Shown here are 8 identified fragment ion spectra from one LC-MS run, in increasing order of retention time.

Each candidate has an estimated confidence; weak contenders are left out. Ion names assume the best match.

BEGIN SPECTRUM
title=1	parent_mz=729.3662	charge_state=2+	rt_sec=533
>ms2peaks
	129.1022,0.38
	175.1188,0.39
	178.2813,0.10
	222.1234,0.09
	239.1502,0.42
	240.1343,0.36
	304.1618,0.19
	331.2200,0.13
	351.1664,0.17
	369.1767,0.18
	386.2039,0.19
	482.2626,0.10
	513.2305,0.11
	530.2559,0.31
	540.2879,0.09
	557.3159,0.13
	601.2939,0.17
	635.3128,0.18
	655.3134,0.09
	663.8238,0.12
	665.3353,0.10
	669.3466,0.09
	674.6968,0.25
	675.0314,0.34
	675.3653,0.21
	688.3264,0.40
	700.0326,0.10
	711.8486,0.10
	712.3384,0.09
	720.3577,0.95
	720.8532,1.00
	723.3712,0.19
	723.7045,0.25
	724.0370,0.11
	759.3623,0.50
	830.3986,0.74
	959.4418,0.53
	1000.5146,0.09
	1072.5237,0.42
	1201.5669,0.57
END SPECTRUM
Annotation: {"175.1188": "y1", "304.1618": "y2", "530.2559": "y4", "601.2939": "y5", "688.3264": "y6", "759.3623": "y7", "830.3986": "y8", "959.4418": "y9", "1072.5237": "y10", "1201.5669": "y11", "665.3353": "y12++", "386.2039": "b3", "513.2305": "y4-NH3", "239.1502": "b2-H2O", "240.1343": "b2-NH3", "369.1767": "b3-NH3", "482.2626": "b4-NH3", "720.3577": "p-H2O++", "720.8532": "p-NH3++"}
What it could be:
1. QKELEAASAPEER, probability 99%

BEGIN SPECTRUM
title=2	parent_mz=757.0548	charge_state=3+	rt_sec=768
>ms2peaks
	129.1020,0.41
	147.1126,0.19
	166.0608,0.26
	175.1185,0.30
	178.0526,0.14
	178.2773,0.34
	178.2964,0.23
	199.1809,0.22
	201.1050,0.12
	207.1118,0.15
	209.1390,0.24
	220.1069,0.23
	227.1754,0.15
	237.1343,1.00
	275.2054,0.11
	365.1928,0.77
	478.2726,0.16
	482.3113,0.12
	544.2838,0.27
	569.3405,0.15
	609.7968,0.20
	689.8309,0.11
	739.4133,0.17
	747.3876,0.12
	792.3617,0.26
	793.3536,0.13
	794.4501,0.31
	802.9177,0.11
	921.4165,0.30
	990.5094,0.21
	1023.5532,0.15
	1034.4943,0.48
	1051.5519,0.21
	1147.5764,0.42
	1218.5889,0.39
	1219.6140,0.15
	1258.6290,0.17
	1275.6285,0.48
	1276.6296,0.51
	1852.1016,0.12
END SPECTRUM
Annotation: {"147.1126": "y1", "275.2054": "y2", "990.5094": "y8", "227.1754": "b2", "569.3405": "b5", "794.4501": "b7", "1051.5519": "b9", "129.1020": "y1-H2O", "199.1809": "a2", "1023.5532": "a9"}
What it could be:
1. ILARDPQQEPMEETENLKK, probability 90%
Probably co-isolated: VHQILEGSNEVMR (2+), giving y1 175.1185, b2 237.1343, b3 365.1928, y7 792.3617, y9 1034.4943, y10 1147.5764, y11 1275.6285

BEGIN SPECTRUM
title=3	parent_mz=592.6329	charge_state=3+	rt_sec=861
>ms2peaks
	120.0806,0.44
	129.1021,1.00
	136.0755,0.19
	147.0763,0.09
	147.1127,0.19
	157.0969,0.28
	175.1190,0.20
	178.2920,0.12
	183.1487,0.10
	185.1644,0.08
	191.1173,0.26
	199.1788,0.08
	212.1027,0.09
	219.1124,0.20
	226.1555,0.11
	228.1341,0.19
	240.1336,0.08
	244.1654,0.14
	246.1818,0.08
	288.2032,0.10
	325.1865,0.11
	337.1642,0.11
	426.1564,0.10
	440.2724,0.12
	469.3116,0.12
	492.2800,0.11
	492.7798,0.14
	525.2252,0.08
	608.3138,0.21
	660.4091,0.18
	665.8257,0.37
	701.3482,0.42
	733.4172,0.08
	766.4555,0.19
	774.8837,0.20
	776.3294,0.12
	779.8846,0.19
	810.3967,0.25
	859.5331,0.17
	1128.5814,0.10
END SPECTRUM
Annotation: {"147.1127": "y1", "440.2724": "y3", "1128.5814": "y9", "608.3138": "y10++", "665.8257": "y11++", "701.3482": "y12++", "774.8837": "y13++", "810.3967": "y14++", "157.0969": "b2", "228.1341": "b3", "129.1021": "a2", "191.1173": "int(AF-CO)", "219.1124": "int(AF)", "120.0806": "imm(F)"}
What it could be:
1. GVAFADSSSSWQLHRK, probability 99%

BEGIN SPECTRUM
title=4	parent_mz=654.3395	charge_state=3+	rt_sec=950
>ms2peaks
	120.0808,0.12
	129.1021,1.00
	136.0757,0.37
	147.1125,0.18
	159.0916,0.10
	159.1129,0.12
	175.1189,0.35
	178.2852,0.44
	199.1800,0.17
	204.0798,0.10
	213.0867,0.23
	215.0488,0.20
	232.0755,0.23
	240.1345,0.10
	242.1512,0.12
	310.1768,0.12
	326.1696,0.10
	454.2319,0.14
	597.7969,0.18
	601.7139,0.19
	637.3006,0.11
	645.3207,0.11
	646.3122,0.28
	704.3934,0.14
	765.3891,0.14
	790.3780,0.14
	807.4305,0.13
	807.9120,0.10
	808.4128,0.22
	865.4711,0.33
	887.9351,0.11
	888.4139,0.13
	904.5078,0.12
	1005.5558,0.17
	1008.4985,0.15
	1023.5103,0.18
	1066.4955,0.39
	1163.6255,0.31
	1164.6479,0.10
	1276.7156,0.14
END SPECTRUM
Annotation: {"147.1125": "y1", "704.3934": "y7", "904.5078": "y9", "1005.5558": "y10", "1163.6255": "y12", "1276.7156": "y13", "865.4711": "y17++", "232.0755": "b2", "129.1021": "y1-H2O", "204.0798": "a2", "326.1696": "int(PDL)", "454.2319": "int(PDLQ)"}
What it could be:
1. AC[+57.0215]PDLQLSATSISSGPTKK, probability 90%

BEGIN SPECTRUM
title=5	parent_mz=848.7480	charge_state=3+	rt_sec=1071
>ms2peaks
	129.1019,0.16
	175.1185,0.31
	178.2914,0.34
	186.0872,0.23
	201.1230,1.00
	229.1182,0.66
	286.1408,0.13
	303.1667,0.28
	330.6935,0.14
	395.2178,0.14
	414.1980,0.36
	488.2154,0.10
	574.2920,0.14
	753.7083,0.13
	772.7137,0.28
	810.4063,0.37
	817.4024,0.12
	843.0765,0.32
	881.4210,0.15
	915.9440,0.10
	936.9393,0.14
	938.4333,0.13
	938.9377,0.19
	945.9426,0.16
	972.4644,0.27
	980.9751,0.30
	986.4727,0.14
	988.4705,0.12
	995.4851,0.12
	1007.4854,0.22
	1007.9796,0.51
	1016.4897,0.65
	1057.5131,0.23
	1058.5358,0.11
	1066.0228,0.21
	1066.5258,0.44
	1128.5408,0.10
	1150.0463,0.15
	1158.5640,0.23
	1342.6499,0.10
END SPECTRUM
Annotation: {"175.1185": "y1", "330.6935": "y5++", "395.2178": "y6++", "574.2920": "y10++", "881.4210": "y15++", "980.9751": "y17++", "1016.4897": "y18++", "1066.0228": "y19++", "753.7083": "y20+++", "1158.5640": "y21++", "772.7137": "y21+++", "810.4063": "y22+++", "229.1182": "b2", "286.1408": "b3", "414.1980": "b4", "936.9393": "y16-NH3++", "972.4644": "y17-NH3++", "1007.4854": "y18-H2O++", "1007.9796": "y18-NH3++", "1057.5131": "y19-NH3++", "1150.0463": "y21-NH3++", "201.1230": "a2", "843.0765": "p-NH3+++", "186.0872": "int(GQ)", "1066.5258": "y19++ M+1"}
What it could be:
1. DLGQVAAQEAEREGATEETVRER, probability 90%

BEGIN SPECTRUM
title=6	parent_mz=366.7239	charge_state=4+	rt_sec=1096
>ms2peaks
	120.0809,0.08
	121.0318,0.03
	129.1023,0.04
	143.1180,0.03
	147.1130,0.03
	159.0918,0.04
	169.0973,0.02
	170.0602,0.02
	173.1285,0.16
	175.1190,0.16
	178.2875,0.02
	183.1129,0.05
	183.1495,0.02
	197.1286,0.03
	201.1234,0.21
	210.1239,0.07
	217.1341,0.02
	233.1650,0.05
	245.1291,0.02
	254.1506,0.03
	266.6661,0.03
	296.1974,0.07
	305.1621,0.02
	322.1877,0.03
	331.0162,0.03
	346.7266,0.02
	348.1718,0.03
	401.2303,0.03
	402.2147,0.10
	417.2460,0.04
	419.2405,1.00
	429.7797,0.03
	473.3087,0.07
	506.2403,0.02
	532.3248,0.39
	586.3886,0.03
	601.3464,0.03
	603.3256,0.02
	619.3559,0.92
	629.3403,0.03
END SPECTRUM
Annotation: {"175.1190": "y1", "419.2405": "y3", "210.1239": "y3++", "532.3248": "y4", "266.6661": "y4++", "619.3559": "y5", "401.2303": "y3-H2O", "402.2147": "y3-NH3", "601.3464": "y5-H2O", "169.0973": "int(PA)", "173.1285": "int(SL-CO)", "183.1129": "int(SL-H2O)", "201.1234": "int(SL)", "217.1341": "int(LM-CO)", "245.1291": "int(LM)"}
What it could be:
1. HRKVRPASLMIR, probability 90%

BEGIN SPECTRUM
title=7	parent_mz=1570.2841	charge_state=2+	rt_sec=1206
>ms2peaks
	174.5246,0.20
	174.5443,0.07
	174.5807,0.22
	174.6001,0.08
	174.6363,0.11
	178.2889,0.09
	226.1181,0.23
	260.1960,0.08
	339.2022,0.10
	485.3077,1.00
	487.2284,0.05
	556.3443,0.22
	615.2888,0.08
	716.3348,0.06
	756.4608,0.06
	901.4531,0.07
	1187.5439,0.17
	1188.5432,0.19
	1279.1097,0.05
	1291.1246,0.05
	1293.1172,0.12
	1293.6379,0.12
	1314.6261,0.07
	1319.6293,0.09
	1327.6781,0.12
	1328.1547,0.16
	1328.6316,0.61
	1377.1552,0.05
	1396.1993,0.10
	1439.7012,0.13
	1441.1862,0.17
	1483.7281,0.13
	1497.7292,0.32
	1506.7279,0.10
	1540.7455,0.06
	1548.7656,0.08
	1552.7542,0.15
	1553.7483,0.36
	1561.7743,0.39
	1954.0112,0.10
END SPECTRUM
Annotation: {"260.1960": "y2", "485.3077": "y4", "556.3443": "y5", "756.4608": "y7", "487.2284": "b4", "615.2888": "b6", "716.3348": "b7", "901.4531": "b9", "1187.5439": "b12", "1552.7542": "b15-H2O", "1553.7483": "b15-NH3", "1319.6293": "b24-NH3++", "1561.7743": "p-NH3++", "226.1181": "int(PQ)", "339.2022": "int(PQI)", "1188.5432": "b12 M+1"}
What it could be:
1. YVSHGATGKGNDQVRFELTC[+57.0215]YSLAPQIK, probability 90%

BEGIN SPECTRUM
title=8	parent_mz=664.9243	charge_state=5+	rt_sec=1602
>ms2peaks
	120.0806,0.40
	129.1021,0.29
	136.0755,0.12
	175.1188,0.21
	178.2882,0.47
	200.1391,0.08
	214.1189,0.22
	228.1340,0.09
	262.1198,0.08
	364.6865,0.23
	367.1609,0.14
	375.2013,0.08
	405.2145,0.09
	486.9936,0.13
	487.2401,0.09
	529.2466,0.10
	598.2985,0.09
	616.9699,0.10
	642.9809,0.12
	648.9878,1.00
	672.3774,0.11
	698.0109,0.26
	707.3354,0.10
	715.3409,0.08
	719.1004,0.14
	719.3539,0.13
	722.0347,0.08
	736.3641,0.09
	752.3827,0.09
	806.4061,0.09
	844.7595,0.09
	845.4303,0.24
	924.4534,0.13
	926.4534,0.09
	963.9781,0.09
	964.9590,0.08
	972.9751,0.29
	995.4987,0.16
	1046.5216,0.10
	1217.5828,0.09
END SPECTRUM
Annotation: {"175.1188": "y1", "364.6865": "y5++", "752.3827": "y11++", "845.4303": "y12++", "924.4534": "y14++", "972.9751": "y15++", "648.9878": "y15+++", "1046.5216": "y16++", "698.0109": "y16+++", "214.1189": "b2", "963.9781": "y15-H2O++", "200.1391": "int(NL-CO)", "228.1340": "int(NL)", "262.1198": "int(NF)", "367.1609": "int(PPGD)", "375.2013": "int(NLF)", "120.0806": "imm(F)", "136.0755": "imm(Y)"}
What it could be:
1. VNFSPPGDTSNLFPGTWYLERVDEMHRR, probability 90%

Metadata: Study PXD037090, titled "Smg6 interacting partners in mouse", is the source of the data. Species sampled: Mus musculus. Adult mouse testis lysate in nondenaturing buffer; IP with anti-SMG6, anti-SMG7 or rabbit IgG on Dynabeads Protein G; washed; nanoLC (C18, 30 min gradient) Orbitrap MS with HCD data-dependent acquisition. Recorded for this sample: material: chromatoid body from testis; genotype: Smg6 germ-cell conditional knockout (Ngn3-Cre); extract: DDX4 immunoprecipitation (chromatoid body isolation). Cleaved with trypsin. Data were collected with HCD fragmentation on LTQ Orbitrap Elite.